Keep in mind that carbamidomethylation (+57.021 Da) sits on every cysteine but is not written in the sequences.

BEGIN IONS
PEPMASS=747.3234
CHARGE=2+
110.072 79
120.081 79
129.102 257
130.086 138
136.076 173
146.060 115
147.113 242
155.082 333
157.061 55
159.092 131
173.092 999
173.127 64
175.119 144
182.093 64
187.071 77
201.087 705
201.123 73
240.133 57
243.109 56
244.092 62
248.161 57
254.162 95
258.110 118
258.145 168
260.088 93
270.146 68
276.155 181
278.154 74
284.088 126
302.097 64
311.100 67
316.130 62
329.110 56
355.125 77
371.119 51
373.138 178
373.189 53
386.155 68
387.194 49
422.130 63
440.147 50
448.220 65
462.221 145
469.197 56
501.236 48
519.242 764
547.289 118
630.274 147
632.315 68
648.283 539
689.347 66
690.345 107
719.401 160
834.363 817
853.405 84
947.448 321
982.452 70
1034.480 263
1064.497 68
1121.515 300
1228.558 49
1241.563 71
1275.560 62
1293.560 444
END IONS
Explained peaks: y_1 (147.113), y_2 (276.155), y_4 (462.221), y_5 (519.242), y_6 (648.283), y_7 (834.363), y_8 (947.448), y_9 (1034.480), y_10 (1121.515), y_12 (1293.560), b_2 (201.087), b_3 (258.110), b_4 (373.138), y_1-H2O (129.102), y_1-NH3 (130.086), y_2-H2O (258.145), y_5-H2O (501.236), y_6-H2O (630.274), y_12-H2O (1275.560), b_4-H2O (355.125), a_2 (173.092), SL-CO internal (173.127), EG internal (187.071), SL internal (201.123), EGG internal (244.092), GDS internal (260.088), EGD-H2O internal (284.088), EGD internal (302.097), WE internal (316.130), Imm-W (159.092)
Proposed sequence: AEGDSSLWEGGEEK
How sure: very strong, 99%
Chemical formula: C62H92N16O27 | Mass error: +0.3 ppm | Bond coverage: 11 of 13

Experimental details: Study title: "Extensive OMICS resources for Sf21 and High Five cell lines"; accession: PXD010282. Species in the dataset: Spodoptera frugiperda and Trichoplusia ni. The proteins underwent trypsin digestion. The peak lists were processed by MaxQuant, which moves fragments of known charge to their 1+ m/z.